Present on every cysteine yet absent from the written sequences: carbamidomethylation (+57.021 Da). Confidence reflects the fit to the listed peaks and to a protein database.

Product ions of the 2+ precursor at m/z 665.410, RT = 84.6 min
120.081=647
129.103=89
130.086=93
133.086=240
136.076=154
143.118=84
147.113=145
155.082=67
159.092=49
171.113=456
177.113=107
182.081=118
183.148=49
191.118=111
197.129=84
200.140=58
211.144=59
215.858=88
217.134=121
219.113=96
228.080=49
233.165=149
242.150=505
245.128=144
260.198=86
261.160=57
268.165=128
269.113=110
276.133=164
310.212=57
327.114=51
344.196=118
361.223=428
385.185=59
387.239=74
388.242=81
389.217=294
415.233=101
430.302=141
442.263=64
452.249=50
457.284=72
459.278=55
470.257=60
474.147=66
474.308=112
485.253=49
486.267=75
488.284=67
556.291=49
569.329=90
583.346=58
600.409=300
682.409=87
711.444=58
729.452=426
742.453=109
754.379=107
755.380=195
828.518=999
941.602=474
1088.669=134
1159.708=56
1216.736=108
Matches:
1) LGAFIVEGLGLIK: 0.99
Calculated monoisotopic mass: 1328.8068 Da
Bonds covered: 10 of 12
Organism: Segatella baroniae
Order not fixed by the main ion series: G8-L9, G10-L11
Assigned peaks:
120.081=647 "imm F"
129.103=89 "y1-H2O"
130.086=93 "y1-NH3"
133.086=240 "?"
136.076=154 "?"
143.118=84 "a2"
147.113=145 "y1"
155.082=67 "?"
159.092=49 "?"
171.113=456 "b2"
177.113=107 "?"
182.081=118 "?"
183.148=49 "?"
191.118=111 "int AF-CO"
197.129=84 "?"
200.140=58 "?"
211.144=59 "?"
215.858=88 "?"
217.134=121 "?"
219.113=96 "int AF"
228.080=49 "?"
233.165=149 "int FI-CO"
242.150=505 "b3"
245.128=144 "?"
260.198=86 "y2"
261.160=57 "int FI"
268.165=128 "?"
269.113=110 "?"
276.133=164 "int GAF"
310.212=57 "?"
327.114=51 "?"
344.196=118 "?"
361.223=428 "a4"
385.185=59 "?"
387.239=74 "?"
388.242=81 "?"
389.217=294 "b4"
415.233=101 "?"
430.302=141 "y4"
442.263=64 "?"
452.249=50 "?"
457.284=72 "?"
459.278=55 "?"
470.257=60 "?"
474.147=66 "?"
474.308=112 "?"
485.253=49 "?"
486.267=75 "?"
488.284=67 "?"
556.291=49 "?"
569.329=90 "?"
583.346=58 "?"
600.409=300 "y6"
682.409=87 "?"
711.444=58 "y7-H2O"
729.452=426 "y7"
742.453=109 "?"
754.379=107 "?"
755.380=195 "?"
828.518=999 "y8"
941.602=474 "y9"
1088.669=134 "y10"
1159.708=56 "y11"
1216.736=108 "y12"

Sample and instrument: Origin (species): Segatella baroniae B14. Conditions of this sample: strain: B14; material: cells; medium: M2-B. The peptides result from digestion with trypsin. Fragmentation: HCD; instrument: Q Exactive HF.